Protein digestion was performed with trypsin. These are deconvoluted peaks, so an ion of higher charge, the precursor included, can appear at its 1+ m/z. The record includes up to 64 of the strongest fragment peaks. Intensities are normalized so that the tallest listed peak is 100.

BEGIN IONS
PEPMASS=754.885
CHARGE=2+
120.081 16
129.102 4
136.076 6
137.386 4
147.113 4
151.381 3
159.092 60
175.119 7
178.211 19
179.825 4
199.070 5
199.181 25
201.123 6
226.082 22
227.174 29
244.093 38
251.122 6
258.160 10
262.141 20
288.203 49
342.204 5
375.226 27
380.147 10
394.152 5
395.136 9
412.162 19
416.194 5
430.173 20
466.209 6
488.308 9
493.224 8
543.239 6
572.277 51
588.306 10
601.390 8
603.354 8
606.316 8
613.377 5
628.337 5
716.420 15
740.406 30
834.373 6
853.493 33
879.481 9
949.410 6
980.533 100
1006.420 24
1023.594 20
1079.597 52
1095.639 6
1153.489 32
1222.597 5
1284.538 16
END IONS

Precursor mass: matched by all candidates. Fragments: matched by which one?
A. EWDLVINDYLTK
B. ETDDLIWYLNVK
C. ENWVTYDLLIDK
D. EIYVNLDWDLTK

C.

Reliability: confident
Peak annotations:
980.533,y8
159.092,Imm-W
1079.597,y9
244.093,b2
227.174,LL internal
375.226,y3
199.181,LL-CO internal
226.082,b2-H2O
430.173,b3
262.141,y2
412.162,b3-H2O
716.420,y6
380.147,TYD internal
488.308,y4
879.481,y7
601.390,y5
201.123,VT internal
136.076,Imm-Y
342.204,DLL internal
147.113,y1
129.102,y1-H2O